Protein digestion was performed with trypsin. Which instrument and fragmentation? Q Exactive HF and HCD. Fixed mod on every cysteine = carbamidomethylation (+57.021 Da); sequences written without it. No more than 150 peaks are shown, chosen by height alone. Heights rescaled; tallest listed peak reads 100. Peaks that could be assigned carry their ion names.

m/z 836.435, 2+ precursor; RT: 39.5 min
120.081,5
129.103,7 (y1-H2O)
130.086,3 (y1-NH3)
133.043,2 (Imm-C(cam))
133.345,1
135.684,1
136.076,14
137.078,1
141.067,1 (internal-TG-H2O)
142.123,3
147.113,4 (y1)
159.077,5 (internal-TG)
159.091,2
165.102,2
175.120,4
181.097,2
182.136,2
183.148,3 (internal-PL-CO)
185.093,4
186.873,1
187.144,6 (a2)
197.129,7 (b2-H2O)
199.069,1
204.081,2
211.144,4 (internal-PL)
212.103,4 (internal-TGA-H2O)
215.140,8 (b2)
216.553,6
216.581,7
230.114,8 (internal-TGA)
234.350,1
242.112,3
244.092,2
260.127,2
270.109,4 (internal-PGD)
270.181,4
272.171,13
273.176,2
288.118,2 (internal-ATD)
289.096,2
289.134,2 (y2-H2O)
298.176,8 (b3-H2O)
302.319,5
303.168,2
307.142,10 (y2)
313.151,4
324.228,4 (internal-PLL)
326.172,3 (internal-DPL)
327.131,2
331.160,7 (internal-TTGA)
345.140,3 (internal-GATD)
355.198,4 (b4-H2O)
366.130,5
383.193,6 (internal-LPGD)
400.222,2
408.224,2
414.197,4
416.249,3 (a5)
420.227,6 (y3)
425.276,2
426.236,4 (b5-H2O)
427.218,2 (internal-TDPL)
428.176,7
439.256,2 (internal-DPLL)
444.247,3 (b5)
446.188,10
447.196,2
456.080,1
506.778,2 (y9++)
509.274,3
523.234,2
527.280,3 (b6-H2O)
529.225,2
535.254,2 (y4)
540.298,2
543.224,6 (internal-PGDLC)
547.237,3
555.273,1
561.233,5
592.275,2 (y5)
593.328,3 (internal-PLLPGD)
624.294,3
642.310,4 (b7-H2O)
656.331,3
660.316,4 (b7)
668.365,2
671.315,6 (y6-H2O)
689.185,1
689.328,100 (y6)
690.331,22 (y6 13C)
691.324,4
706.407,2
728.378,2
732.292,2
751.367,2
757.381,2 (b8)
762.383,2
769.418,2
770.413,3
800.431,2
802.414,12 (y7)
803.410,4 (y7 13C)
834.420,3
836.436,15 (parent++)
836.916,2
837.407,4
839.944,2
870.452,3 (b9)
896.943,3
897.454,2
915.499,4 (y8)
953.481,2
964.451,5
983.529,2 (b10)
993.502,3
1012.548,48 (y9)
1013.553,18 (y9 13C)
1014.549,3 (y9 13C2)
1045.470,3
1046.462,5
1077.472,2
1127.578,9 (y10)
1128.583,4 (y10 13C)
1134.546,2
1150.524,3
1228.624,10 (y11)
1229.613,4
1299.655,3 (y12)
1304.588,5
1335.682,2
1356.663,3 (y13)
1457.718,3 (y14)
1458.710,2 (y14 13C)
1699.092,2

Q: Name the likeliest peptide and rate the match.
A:
#1 LTTGATDPLLPGDLCK (99%)